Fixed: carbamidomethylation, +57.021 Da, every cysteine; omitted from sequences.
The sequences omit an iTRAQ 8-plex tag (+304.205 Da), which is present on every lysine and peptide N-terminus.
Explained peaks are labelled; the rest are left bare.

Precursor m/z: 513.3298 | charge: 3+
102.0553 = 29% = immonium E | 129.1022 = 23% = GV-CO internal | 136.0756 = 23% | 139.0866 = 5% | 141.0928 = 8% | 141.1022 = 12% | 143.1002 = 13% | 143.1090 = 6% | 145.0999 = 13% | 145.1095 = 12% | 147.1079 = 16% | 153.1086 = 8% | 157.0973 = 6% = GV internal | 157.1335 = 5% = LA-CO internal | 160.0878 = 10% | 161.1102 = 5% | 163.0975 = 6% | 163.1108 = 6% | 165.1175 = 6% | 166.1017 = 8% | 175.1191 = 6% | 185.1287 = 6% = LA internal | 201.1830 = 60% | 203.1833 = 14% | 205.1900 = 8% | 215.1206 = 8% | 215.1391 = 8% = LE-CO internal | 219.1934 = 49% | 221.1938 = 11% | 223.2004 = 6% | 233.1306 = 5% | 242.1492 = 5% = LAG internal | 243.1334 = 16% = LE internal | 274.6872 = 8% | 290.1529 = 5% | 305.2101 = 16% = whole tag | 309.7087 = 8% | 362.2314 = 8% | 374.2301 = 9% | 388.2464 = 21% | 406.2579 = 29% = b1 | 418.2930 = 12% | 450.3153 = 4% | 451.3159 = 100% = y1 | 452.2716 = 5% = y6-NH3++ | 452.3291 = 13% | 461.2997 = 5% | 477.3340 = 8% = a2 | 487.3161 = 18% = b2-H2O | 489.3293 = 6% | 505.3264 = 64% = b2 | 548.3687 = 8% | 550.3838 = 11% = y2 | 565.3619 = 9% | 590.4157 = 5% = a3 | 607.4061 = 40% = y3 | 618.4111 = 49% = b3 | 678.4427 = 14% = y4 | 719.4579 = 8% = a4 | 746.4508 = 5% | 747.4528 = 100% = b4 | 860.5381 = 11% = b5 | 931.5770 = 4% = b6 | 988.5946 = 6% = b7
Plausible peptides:
1. TVLELAGVK - very strong
Modified residues: only the fixed ones; Precursor mass error: -1.6 ppm; Share of listed intensity explained: 57%; Cleavages seen: 8 of 8; Source protein: Small ribosomal subunit protein uS5 (rpsE, B0JHY7); Neutral mass: 1536.968 Da

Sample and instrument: The sample is from Microcystis aeruginosa. Sample details: strain: FACHB-905; material: cells; medium: BG-11 with varied phosphorus; time: 7 days; mixed conditions: phosphorus 5.4 mg/L (2 replicates), 0.054 mg/L (3 replicates), 0 mg/L (3 replicates); fraction: SCX fraction 5. Peptides were generated by digestion with trypsin. The mass spectrometer used was Q Exactive HF, with HCD as the fragmentation method.